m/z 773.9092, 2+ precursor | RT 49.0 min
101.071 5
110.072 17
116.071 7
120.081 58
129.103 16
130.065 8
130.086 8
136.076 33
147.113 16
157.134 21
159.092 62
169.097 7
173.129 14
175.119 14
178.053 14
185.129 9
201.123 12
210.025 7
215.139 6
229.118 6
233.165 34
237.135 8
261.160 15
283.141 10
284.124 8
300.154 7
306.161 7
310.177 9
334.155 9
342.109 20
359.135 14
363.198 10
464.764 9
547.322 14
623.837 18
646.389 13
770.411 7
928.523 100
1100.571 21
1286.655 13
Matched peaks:
ion	m/z
y1	175.119
y3	363.198
y5	547.322
y6	646.389
y9	928.523
y9++	464.764
y11	1100.571
y12	1286.655
b2	261.160
a2	233.165
internal AL-CO	157.134
internal LS-CO	173.129
internal AL	185.129
internal LS	201.123
internal PGQ	283.141
internal FW-CO	306.161
internal FW	334.155
internal WGD	359.135
imm Q	101.071
imm F	120.081
imm W	159.092
Peptide: IFWGDPGQVALSTR (0.99)
Theoretical neutral mass: 1545.7940 Da
Matched intensity: 68%
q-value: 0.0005
Measured neutral mass: 1545.804 Da
Residues whose order the peaks leave open: I1-F2, G4-D5, P6-Q8, A10-L11, S12-T13

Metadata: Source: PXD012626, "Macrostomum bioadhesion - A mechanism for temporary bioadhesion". The specimen is from Macrostomum lignano. Peptides were produced with trypsin as the protease. Fragment spectra were generated by HCD and measured on Q Exactive.